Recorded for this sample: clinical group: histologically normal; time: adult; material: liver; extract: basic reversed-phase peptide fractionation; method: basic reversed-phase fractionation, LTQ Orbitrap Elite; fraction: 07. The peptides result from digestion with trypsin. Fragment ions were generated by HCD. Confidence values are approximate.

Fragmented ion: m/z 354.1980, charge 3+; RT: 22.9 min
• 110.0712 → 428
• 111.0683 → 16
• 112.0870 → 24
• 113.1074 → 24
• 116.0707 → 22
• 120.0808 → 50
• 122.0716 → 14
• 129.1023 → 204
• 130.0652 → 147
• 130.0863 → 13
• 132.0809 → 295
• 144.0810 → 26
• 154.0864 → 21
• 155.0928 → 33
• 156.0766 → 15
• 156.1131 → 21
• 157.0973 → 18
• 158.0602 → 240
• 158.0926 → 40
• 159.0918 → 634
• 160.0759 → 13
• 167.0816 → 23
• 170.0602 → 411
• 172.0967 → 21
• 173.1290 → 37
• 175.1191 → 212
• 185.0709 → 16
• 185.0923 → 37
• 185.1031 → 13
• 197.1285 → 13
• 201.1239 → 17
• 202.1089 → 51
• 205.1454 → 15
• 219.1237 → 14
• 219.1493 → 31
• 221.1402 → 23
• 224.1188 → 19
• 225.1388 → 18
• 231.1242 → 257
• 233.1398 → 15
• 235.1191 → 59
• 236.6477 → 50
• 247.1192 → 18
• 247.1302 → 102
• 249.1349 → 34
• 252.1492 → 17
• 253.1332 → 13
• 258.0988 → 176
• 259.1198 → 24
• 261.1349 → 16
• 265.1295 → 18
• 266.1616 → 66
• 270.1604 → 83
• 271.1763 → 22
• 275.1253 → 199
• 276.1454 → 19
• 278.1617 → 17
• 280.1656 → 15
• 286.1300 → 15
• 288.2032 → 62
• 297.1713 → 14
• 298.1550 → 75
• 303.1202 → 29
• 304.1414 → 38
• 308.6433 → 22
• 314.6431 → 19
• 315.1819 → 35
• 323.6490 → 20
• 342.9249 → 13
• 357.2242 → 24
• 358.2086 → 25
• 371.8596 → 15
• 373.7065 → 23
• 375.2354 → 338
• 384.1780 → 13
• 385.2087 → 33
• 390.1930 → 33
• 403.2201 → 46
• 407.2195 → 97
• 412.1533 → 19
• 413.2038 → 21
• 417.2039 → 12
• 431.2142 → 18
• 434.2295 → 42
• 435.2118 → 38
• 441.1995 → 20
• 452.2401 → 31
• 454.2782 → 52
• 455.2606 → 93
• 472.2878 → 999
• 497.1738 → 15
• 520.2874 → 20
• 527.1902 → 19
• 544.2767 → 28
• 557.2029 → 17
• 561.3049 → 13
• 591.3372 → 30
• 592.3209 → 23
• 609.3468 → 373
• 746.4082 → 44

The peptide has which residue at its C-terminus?
R = arginine.

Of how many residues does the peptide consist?
Residues: 8.

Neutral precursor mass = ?
The m/z less the proton mass (1.00728), all multiplied by 3, is 1059.572 Da.

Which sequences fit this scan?
- WKHHPSIR (confidence 99%)

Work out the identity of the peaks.
175.1191 -> y1 | 288.2032 -> y2 | 375.2354 -> y3 | 472.2878 -> y4 | 236.6477 -> y4++ | 609.3468 -> y5 | 746.4082 -> y6 | 373.7065 -> y6++ | 315.1819 -> b2 | 158.0926 -> b2++ | 452.2401 -> b3 | 271.1763 -> y2-NH3 | 357.2242 -> y3-H2O | 358.2086 -> y3-NH3 | 454.2782 -> y4-H2O | 455.2606 -> y4-NH3 | 591.3372 -> y5-H2O | 592.3209 -> y5-NH3 | 297.1713 -> b2-H2O | 298.1550 -> b2-NH3 | 434.2295 -> b3-H2O | 435.2118 -> b3-NH3 | 157.0973 -> internal-PS-CO | 167.0816 -> internal-PS-H2O | 173.1290 -> internal-SI-CO | 185.0923 -> internal-PS | 201.1239 -> internal-SI | 235.1191 -> internal-HP | 247.1302 -> internal-HH-CO | 266.1616 -> internal-KH | 275.1253 -> internal-HH | 403.2201 -> internal-KHH | 110.0712 -> immonium H | 112.0870 -> immonium R-NH3 | 159.0918 -> immonium W